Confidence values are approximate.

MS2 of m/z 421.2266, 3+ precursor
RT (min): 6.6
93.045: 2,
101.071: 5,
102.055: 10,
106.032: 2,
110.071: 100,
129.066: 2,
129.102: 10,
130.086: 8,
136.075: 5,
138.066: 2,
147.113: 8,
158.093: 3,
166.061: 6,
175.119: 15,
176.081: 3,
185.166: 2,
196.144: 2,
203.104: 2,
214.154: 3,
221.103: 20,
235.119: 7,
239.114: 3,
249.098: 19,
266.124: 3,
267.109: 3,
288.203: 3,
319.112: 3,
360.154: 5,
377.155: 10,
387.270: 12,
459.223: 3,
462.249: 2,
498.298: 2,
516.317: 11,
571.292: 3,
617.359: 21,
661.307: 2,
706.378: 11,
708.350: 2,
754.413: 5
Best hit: EHQIHTEVLR (prob. 0.99)
Modified residues: none
Elemental formula: C54H88N18O17
Precursor error: +0.4 ppm
Intensity explained: 66%
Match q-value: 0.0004
From protein: S-adenosylmethionine:tRNA ribosyltransferase-isomerase (queA, O25702)
Protein's organism: Helicobacter pylori
Order taken from the database: E1-H2, Q3-I4
Interpreted peaks:
110.071,H immonium
617.359,y5
249.098,b2-H2O
175.119,y1
387.270,y3
516.317,y4
377.155,b3-H2O
102.055,a1
101.071,Q immonium
754.413,y6
158.093,y1-NH3
288.203,y2
267.109,b2
266.124,internal HQ
239.114,a2
498.298,y4-H2O

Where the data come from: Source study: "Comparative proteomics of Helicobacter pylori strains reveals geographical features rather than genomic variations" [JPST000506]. Sample conditions: organism: Helicobacter pylori. Proteolysis was carried out with trypsin.